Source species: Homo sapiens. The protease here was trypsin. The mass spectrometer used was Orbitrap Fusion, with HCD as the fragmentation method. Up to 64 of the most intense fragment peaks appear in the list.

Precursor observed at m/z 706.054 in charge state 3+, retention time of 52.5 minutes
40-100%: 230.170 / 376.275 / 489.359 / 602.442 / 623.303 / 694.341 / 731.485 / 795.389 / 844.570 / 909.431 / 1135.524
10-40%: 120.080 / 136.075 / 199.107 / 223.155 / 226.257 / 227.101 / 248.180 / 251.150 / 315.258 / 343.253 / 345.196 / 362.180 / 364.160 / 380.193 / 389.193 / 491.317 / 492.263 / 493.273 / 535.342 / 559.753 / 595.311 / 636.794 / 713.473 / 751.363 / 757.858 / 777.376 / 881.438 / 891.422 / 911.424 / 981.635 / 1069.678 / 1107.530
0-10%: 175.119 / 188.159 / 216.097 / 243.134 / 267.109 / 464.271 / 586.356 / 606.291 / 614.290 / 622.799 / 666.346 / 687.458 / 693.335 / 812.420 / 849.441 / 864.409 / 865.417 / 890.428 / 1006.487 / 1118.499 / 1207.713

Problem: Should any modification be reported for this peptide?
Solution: Yes. On the peptide: a TMT 6/10/11-plex tag on the N-terminus and a TMT 6/10/11-plex tag on K14.

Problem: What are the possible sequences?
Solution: (tmt)-DFMATNPEHLEILK(tmt)
Confidence: 99%

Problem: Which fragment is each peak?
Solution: [(909.431, "b(6)"), (731.485, "y(4)"), (376.275, "y(1)"), (230.170, "tag ion"), (489.359, "y(2)"), (844.570, "y(5)"), (1135.524, "b(8)"), (623.303, "b(3)"), (694.341, "b(4)"), (795.389, "b(5)"), (602.442, "y(3)"), (492.263, "b(2)"), (223.155, "int HL-CO"), (251.150, "int HL"), (636.794, "b(9)^2"), (981.635, "y(6)"), (777.376, "b(5)-H2O"), (345.196, "b(1)"), (891.422, "b(6)-H2O"), (120.080, "immonium F"), (227.101, "int PE"), (364.160, "int PEH"), (1107.530, "a(8)"), (199.107, "int PE-CO"), (713.473, "y(4)-H2O"), (491.317, "y(6)^2"), (881.438, "a(6)"), (362.180, "int EHL-H2O"), (757.858, "b(11)^2"), (493.273, "int HLEI"), (595.311, "a(3)"), (380.193, "int EHL"), (267.109, "int EH"), (693.335, "b(10)^2"), (243.134, "int LE"), (464.271, "a(2)"), (216.097, "int TN"), (666.346, "a(4)"), (1006.487, "b(7)"), (1118.499, "b(8)-NH3"), (1207.713, "y(8)")]

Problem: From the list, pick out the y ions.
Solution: y1, y2, y3, y4, y5, y6 and y8.

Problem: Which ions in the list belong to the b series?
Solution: b1, b2, b3, b4, b5, b6, b7, b8, b9, b10 and b11.

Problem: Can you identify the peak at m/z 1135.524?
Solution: Peak m/z 1135.524 -> b(8): the first 8 residues (DFMATNPE), charge 1+.

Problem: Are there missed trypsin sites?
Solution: Missed cleavages: none.